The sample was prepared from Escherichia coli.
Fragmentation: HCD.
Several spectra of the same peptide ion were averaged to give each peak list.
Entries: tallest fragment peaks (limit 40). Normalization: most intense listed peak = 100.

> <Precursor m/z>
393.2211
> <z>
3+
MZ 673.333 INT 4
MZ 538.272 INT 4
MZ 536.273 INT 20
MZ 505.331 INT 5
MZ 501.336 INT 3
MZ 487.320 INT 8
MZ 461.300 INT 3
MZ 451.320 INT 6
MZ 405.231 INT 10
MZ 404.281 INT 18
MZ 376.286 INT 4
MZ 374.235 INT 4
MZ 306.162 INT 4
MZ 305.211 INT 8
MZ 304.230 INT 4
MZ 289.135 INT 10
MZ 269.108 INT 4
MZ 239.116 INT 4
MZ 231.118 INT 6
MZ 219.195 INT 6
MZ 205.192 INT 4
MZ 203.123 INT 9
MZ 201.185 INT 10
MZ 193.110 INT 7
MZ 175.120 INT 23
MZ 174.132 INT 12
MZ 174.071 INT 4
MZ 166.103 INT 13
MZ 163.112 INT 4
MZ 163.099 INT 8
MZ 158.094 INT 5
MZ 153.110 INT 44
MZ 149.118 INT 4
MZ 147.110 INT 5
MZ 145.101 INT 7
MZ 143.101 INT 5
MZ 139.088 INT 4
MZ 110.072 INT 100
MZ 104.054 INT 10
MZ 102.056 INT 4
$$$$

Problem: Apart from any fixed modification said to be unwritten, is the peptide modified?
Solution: Yes, the peptide carries an iTRAQ 8-plex tag on the N-terminus.

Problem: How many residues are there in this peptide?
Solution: The peptide has 7 residues.

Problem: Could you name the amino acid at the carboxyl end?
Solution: The residue is arginine (R).

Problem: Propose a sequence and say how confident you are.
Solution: (+304.21)-VTHMVMR, 99%

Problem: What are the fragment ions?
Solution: 175.120 [y1], 306.162 [y2], 405.231 [y3], 536.273 [y4], 673.333 [y5], 404.281 [b1], 505.331 [b2], 158.094 [y1-NH3], 289.135 [y2-NH3], 487.320 [b2-H2O], 376.286 [a1], 203.123 [int MV-CO], 231.118 [int MV], 239.116 [int TH], 269.108 [int HM], 104.054 [Imm-M], 110.072 [Imm-H], 305.211 [intact tag]

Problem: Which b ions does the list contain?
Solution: b1 and b2.

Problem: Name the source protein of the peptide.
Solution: Proton/glutamate-aspartate symporter (gltP, P21345), residues 199 to 205.

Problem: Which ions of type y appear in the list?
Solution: y1, y2, y3, y4 and y5.